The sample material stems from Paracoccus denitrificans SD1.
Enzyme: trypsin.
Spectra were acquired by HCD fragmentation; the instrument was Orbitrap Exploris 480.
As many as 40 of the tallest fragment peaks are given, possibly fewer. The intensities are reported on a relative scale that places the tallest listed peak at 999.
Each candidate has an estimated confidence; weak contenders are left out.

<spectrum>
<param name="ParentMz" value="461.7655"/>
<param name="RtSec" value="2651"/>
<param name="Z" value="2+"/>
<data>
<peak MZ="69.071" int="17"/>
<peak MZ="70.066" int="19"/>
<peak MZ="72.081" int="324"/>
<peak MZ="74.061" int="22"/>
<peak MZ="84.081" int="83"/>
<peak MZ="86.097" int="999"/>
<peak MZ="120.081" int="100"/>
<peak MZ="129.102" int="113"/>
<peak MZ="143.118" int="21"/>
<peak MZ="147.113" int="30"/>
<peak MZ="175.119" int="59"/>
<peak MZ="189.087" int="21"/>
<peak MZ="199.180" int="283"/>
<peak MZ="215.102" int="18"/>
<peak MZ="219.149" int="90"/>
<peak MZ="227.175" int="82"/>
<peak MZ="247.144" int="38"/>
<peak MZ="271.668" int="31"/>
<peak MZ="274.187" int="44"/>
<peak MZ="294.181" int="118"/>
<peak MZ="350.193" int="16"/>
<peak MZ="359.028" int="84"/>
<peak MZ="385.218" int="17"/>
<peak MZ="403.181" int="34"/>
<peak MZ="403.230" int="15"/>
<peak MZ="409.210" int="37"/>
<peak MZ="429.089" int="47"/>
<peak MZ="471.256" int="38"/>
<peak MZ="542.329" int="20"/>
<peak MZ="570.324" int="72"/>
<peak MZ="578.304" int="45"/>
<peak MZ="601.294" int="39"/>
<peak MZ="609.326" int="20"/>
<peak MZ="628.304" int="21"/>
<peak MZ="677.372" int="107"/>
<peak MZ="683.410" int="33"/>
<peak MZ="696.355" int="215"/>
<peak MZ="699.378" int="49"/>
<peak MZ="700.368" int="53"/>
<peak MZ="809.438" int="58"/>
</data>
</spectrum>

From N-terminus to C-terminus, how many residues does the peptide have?
8 residues long.

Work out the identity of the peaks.
y1 +K	147.113
y2 +F	294.181
y3 +D	409.210
y5 +TV	609.326
y6 +S	696.355
y7 +L	809.438
b2 +IL	227.175
y1-18	129.102
a2	199.180
internal ST	189.087
internal VD	215.102
internal STVD	403.181
Imm-V	72.081
Imm-T	74.061
Imm-K-17	84.081
Imm-L/I	86.097
Imm-F	120.081

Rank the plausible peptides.
ILSTVDFK [0.99]

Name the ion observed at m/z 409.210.
You are looking at y3 at m/z 409.210, which corresponds to the last 3 residues (DFK), charge 1+.